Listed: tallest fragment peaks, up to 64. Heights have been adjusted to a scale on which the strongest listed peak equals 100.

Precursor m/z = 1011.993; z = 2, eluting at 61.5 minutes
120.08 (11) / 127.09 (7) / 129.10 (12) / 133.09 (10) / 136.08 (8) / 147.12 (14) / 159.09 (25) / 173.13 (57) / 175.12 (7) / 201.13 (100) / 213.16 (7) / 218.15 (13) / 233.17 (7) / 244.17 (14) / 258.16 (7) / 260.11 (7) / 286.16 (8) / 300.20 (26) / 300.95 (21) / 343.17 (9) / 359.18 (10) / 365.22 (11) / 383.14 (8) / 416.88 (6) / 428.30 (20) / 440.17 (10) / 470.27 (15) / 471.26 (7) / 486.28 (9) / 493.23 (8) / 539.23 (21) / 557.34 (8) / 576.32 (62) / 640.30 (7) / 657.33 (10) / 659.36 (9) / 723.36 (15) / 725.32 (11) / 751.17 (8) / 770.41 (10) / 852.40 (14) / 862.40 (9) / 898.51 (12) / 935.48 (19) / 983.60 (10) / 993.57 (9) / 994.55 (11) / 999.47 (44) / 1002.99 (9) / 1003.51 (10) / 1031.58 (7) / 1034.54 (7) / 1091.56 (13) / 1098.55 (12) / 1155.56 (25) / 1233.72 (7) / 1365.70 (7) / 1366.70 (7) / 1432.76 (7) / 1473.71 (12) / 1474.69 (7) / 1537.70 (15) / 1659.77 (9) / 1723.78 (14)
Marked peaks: 120.08 (imm. F), 129.10 (y1-H2O), 147.12 (y1), 159.09 (imm. W), 173.13 (a2), 201.13 (b2), 218.15 (y2), 258.16 (int VW-CO), 286.16 (int VW), 300.20 (b3), 359.18 (int PNF), 365.22 (y3), 383.14 (int N[-17.0265]GPM), 486.28 (b4), 576.32 (y5), 659.36 (y6-CH4SO), 723.36 (y6), 852.40 (y7), 862.40 (y15++), 935.48 (y8-CH4SO), 999.47 (y8), 1002.99 (p-H2O++), 1034.54 (y9-CH4SO), 1091.56 (y10-CH4SO), 1098.55 (y9), 1155.56 (y10), 1473.71 (y14-CH4SO), 1537.70 (y14), 1723.78 (y15)
Assignment: TVVWN[-17.0265]GPMGVFEM[+15.9949]PNFAK (prob. 0.60); alternatively none of these (prob. 0.40)
Observed mass: 2021.971 Da

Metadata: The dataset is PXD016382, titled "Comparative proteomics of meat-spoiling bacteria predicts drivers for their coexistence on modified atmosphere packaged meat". Sample conditions: material: bacterial cells; medium: meat simulation medium; time: exponential growth phase. The peptides result from digestion with trypsin. Mass spectrometer: Q Exactive HF-X. Fragmentation method: HCD.